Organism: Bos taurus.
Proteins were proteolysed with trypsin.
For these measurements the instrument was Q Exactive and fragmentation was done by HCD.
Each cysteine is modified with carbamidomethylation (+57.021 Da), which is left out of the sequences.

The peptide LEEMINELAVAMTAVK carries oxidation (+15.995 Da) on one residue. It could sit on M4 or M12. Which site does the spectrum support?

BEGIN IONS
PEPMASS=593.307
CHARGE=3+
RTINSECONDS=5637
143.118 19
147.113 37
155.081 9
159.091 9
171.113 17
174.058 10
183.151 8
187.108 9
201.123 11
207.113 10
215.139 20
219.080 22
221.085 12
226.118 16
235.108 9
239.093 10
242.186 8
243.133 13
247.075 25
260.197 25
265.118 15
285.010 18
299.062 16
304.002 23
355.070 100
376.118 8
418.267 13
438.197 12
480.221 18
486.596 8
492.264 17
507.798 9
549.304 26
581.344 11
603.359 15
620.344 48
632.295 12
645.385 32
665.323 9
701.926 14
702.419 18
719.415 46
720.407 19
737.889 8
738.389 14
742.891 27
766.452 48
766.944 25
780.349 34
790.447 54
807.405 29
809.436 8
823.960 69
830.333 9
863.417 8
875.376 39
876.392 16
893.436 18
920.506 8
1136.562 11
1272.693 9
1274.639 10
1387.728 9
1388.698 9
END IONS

site: M4 | peptide: LEEM(ox)INELAVAMTAVK. It is M4, and not M12, that fits y_6 at 620.344, y_7 at 719.415 and y_8 at 790.447.

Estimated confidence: almost certain, 99%
Labelled peaks: 147.113: y_1, 418.267: y_4, 549.304: y_5, 620.344: y_6, 719.415: y_7, 790.447: y_8, 243.133: b_2, 632.295: b_5, 875.376: b_7, 201.123: y_4-NH3++, 215.139: a_2